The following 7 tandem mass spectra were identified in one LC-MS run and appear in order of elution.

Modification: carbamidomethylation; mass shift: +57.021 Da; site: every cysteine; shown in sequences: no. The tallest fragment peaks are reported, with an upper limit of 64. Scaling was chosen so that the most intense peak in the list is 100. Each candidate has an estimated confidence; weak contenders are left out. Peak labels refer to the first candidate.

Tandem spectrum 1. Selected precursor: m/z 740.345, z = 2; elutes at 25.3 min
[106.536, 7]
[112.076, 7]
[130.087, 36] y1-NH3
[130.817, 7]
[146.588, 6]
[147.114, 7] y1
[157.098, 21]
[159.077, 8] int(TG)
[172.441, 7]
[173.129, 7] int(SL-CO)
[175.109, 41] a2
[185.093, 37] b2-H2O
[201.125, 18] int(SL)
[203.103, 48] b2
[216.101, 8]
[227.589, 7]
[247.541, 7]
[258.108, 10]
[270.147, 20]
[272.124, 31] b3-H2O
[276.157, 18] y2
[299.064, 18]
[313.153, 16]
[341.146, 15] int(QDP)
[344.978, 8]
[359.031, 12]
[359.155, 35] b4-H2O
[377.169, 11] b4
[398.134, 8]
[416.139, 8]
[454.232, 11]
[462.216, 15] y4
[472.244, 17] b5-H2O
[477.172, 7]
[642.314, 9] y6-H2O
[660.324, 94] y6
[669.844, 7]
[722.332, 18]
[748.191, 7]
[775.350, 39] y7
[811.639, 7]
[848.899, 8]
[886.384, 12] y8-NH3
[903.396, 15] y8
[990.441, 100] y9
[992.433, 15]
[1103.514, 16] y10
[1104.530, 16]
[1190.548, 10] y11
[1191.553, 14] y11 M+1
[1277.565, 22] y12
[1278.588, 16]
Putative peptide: TTSSLSQDPTGEEK (0.99)
Explained intensity: 70%

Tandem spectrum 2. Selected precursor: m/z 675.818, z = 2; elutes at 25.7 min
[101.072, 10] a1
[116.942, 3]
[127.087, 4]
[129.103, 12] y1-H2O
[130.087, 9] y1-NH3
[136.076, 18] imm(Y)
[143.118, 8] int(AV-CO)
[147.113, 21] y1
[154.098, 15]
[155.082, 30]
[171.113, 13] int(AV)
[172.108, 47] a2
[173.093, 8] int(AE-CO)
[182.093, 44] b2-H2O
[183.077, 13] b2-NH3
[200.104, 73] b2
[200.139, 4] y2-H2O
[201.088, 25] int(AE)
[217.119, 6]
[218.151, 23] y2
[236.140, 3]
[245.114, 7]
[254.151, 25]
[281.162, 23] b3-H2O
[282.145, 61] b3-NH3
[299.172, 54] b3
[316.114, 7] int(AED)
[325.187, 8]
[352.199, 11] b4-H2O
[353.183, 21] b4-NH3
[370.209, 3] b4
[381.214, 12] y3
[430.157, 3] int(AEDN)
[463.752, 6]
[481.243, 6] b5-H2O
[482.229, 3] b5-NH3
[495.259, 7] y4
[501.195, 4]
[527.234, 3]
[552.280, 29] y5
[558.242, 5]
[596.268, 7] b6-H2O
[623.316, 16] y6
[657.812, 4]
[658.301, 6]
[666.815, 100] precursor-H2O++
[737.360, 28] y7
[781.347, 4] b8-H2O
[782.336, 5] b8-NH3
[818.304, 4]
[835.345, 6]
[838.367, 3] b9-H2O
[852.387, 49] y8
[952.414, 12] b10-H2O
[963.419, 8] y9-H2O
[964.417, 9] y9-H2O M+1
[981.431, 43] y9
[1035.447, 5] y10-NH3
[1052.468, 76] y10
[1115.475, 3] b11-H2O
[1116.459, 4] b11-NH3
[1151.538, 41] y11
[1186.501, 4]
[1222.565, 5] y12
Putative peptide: QAVAEDNAGNYAK (0.99)
Explained intensity: 87%
From protein: Vesicle-fusing ATPase (AXG93_1847s1450, A0A176VH70)
Location: 396-408

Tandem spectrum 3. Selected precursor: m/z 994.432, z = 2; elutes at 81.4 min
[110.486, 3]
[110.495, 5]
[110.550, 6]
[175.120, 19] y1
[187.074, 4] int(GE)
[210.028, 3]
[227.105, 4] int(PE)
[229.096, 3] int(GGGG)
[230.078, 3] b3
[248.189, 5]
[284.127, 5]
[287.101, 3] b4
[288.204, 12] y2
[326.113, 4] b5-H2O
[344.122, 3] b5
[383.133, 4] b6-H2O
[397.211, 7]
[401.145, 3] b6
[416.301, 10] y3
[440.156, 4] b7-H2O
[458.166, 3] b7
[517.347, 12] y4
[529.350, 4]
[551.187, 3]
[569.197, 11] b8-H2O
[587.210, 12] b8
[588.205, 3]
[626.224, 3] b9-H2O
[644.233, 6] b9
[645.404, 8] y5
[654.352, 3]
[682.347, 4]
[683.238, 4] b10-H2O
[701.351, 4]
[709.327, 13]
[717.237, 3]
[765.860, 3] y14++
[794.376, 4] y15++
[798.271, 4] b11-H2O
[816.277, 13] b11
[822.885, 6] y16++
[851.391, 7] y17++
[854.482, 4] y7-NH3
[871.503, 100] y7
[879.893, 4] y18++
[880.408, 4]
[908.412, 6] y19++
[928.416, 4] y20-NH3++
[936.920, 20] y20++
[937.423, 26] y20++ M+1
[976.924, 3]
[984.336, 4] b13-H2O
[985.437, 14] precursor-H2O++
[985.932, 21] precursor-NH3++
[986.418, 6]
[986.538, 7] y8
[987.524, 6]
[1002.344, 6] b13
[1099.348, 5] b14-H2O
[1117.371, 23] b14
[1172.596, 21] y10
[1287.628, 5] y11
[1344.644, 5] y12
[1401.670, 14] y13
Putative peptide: DGGGGGGEGGDGEDPEQTKLR (0.99)
Explained intensity: 83%
From protein: Vesicle-fusing ATPase (AXG93_1847s1450, A0A176VH70)
Location: 482-502

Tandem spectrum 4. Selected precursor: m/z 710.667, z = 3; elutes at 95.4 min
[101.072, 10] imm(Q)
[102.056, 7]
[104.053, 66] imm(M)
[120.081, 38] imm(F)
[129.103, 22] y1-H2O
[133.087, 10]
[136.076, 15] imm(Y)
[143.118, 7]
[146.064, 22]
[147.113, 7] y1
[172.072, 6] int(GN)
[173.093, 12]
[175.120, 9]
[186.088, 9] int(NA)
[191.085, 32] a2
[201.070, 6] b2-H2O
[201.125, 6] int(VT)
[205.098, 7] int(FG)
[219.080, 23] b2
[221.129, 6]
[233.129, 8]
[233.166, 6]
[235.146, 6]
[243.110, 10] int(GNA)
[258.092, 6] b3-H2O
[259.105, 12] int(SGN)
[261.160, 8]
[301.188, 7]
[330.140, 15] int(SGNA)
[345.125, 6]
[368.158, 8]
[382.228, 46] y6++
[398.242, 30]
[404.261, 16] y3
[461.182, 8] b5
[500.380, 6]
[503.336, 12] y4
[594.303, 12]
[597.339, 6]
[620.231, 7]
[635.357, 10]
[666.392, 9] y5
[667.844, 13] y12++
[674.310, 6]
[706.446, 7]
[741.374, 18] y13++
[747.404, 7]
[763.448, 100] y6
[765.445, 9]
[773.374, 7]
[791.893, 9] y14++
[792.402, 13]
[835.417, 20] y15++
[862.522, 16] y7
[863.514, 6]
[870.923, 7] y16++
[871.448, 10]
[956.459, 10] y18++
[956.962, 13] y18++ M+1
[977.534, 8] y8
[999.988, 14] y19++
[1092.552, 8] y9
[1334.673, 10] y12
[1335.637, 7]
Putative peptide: MSGNASTFGGQDDVPYVTRK (0.99)
Explained intensity: 70%
From protein: J domain-containing protein (AXG93_2189s1230, A0A176WQV3)
Location: 83-102

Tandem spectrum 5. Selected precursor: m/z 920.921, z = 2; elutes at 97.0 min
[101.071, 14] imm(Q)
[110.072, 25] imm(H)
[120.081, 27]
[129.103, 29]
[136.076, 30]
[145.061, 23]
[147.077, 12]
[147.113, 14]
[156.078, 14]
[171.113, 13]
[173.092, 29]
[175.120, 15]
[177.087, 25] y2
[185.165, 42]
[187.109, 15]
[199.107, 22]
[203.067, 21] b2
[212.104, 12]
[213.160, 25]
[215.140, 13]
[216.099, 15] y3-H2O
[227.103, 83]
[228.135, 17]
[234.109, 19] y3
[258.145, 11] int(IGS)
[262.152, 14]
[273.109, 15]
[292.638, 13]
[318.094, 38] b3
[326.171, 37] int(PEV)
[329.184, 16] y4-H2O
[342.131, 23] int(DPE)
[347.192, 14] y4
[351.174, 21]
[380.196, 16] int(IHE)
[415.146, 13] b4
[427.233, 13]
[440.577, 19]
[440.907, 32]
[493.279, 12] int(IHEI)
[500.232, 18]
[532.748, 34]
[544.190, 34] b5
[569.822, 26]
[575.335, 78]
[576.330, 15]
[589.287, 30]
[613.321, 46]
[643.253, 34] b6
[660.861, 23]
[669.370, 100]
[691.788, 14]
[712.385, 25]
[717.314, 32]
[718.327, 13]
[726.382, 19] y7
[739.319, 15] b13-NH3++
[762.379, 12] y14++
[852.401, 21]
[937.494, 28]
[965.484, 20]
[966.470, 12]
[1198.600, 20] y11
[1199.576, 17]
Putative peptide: SDDPEVCAQIHEIIGSA (0.99)
Explained intensity: 28%
From protein: Coatomer subunit gamma (AXG93_2839s1150, A0A176VDS9)
Location: 875-891

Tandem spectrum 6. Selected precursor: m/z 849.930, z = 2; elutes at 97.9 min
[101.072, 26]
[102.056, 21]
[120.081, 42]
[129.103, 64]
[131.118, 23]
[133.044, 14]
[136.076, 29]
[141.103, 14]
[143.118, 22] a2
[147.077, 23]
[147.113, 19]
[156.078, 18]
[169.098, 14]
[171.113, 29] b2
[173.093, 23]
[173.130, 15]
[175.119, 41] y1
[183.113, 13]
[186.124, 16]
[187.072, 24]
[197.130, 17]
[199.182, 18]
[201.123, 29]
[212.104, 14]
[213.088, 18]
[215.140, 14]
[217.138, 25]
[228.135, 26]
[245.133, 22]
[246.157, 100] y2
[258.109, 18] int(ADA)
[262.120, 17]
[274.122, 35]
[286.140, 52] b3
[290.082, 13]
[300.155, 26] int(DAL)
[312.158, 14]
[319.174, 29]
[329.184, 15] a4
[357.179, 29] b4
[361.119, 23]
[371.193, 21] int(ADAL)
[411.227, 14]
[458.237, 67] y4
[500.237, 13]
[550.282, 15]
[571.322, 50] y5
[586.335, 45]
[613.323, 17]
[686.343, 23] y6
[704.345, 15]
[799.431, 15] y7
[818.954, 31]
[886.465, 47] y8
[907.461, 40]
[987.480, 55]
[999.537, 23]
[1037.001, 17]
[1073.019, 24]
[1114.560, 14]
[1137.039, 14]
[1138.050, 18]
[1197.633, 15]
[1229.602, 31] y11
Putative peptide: VADALDDLSLDIPDAR (0.99)
Explained intensity: 35%
From protein: MI domain-containing protein (AXG93_4343s1630, A0A176VVE9)
Location: 662-677

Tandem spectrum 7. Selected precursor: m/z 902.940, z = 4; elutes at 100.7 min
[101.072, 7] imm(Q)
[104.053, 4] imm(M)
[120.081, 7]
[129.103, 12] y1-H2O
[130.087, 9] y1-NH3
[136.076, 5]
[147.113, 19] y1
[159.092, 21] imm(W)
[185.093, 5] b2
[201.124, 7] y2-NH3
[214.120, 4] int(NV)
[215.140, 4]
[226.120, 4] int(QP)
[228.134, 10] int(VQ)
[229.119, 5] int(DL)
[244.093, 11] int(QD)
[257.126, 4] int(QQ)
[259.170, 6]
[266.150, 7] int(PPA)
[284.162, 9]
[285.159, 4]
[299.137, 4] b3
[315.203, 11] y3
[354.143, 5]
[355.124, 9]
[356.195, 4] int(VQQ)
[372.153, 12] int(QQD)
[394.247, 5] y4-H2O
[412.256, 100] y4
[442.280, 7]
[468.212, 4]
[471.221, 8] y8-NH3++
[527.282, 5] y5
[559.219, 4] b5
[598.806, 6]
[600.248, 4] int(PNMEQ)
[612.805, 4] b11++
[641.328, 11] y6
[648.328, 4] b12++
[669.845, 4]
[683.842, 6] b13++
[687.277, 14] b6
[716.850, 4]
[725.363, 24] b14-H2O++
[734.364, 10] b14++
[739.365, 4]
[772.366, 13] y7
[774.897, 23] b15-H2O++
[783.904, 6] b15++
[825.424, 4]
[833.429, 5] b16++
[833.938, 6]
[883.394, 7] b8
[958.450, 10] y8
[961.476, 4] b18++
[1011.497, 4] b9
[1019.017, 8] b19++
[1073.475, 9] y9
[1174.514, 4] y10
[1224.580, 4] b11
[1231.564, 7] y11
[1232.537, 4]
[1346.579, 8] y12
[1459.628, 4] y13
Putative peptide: SPNMEQPVKNVAATVVQQDLLDGTDWMNDPPAK (0.99)
Explained intensity: 84%
From protein: VHS domain-containing protein (AXG93_3005s1230, A0A176WLE0)
Location: 432-464

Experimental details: Biological source: Marchantia polymorpha. Peptides were generated by digestion with trypsin. Acquired on Q Exactive with HCD.